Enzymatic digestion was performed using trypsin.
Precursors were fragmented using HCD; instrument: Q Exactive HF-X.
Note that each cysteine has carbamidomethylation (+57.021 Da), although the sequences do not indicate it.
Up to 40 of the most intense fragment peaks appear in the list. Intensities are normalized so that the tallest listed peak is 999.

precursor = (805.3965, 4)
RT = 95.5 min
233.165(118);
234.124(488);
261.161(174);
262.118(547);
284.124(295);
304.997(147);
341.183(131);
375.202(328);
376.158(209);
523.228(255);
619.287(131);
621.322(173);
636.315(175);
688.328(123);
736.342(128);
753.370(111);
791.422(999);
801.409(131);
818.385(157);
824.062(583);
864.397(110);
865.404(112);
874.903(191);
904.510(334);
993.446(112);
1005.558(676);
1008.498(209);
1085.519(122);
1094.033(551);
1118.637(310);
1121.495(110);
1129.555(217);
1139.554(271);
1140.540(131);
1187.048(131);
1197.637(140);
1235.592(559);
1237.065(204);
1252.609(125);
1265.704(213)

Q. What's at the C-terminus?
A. R, arginine.

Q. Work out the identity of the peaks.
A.
| m/z | ion |
|---|---|
| 621.322 | y5 |
| 736.342 | y6 |
| 864.397 | y7 |
| 993.446 | y8 |
| 1121.495 | y9 |
| 874.903 | y14++ |
| 1094.033 | y18++ |
| 753.370 | y19+++ |
| 1187.048 | y20++ |
| 1235.592 | y21++ |
| 824.062 | y21+++ |
| 262.118 | b2 |
| 376.158 | b3 |
| 523.228 | b4 |
| 636.315 | b5 |
| 1129.555 | b10 |
| 1085.519 | y18-NH3++ |
| 619.287 | b5-NH3 |
| 234.124 | a2 |
| 233.165 | int FL-CO |
| 261.161 | int FL |
| 284.124 | int PDA |
| 375.202 | int NFL |
| 865.404 | y7 13C |

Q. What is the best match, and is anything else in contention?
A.
1. NFNFLIPDAPELVHTFLEQEQDASCKR [almost certain, 99%]

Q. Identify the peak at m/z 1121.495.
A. m/z 1121.495 corresponds to y9, i.e. the last 9 residues (QEQDASCKR), charge 1+.

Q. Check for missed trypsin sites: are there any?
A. 1; cleavage was missed after K26.

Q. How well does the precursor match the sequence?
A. Computed m/z 805.3948, giving +2.1 ppm error.

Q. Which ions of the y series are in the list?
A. y5, y6, y7, y8, y9, y14, y18, y19, y20 and y21.